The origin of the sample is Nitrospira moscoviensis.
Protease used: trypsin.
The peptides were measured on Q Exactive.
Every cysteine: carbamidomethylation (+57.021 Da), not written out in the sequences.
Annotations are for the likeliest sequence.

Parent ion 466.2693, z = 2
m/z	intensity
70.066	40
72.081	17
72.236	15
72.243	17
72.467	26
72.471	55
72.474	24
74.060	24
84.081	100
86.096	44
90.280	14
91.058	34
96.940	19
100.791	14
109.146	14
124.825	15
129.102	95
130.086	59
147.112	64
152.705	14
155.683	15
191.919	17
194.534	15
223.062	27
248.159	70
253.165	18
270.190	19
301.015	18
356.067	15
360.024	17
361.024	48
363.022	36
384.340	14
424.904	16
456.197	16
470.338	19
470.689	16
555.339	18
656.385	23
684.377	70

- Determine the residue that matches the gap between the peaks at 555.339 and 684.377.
  The step is 129.038; glutamate (E) has residue mass 129.043 and matches it.

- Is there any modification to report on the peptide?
  No, none to report.

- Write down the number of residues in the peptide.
  Peptide length = 7 residues.

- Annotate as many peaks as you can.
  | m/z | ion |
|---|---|
| 147.112 | y1 |
| 248.159 | y2 |
| 270.190 | b2 |
| 555.339 | b4 |
| 684.377 | b5 |
| 129.102 | y1-H2O |
| 130.086 | y1-NH3 |
| 253.165 | b2-NH3 |
| 656.385 | a5 |
| 72.081 | Imm-V |
| 74.060 | Imm-T |
| 84.081 | Imm-K-NH3 |
| 86.096 | Imm-L/I |

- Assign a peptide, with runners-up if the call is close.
  IRVWETK (95%)

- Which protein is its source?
  3-deoxy-manno-octulosonate cytidylyltransferase (kdsB, A0A0K2GFS3), residues 222 to 228.

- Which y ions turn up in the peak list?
  y1 and y2.